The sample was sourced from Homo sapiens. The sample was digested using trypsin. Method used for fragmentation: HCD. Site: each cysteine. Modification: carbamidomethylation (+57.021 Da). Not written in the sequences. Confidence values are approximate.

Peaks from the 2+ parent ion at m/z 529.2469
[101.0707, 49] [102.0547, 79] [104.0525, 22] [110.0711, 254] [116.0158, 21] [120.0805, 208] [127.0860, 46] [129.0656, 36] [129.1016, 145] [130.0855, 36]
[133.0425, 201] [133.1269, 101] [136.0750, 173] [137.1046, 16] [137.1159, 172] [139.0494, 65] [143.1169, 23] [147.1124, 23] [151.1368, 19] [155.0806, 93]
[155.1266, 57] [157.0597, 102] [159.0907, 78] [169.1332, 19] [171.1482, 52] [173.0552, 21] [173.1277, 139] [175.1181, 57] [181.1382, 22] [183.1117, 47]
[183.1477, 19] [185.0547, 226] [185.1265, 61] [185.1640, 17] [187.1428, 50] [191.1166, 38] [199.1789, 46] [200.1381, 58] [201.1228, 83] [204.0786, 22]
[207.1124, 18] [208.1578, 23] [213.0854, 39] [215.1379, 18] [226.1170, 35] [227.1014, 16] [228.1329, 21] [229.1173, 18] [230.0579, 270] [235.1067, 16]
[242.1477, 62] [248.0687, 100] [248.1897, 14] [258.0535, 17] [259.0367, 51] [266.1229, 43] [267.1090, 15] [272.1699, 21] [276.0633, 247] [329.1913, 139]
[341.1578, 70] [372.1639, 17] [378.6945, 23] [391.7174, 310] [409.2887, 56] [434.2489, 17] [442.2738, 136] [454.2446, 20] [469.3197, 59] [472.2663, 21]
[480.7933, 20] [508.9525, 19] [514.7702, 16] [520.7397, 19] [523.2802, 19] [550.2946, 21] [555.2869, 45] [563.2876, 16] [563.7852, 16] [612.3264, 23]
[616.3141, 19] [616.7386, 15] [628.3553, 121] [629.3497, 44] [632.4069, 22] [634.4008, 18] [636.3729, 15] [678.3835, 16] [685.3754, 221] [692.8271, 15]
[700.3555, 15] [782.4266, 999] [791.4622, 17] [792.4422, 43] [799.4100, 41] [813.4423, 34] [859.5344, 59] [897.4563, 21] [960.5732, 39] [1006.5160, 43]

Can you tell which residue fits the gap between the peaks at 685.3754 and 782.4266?
Peak-to-peak difference 97.0512; matches proline (P), residue mass 97.0528.

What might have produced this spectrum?
CDPGWLGPR, 0.99

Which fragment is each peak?
133.0425: a1
159.0907: W immonium
175.1181: y1
248.0687: a2
258.0535: b2-H2O
272.1699: y2
276.0633: b2
329.1913: y3
341.1578: internal PGW
391.7174: y7 2+
442.2738: y4
454.2446: internal PGWL
628.3553: y5
685.3754: y6
782.4266: y7
897.4563: y8

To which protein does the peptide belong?
Scavenger receptor class F member 1 (SCARF1, Q14162), residues 329 to 337.

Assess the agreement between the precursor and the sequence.
The calculated m/z is 529.2478, so the error is -1.8 ppm.

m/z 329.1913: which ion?
m/z 329.1913 corresponds to y3, i.e. the last 3 residues (GPR), charge 1+.

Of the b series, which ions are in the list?
b2.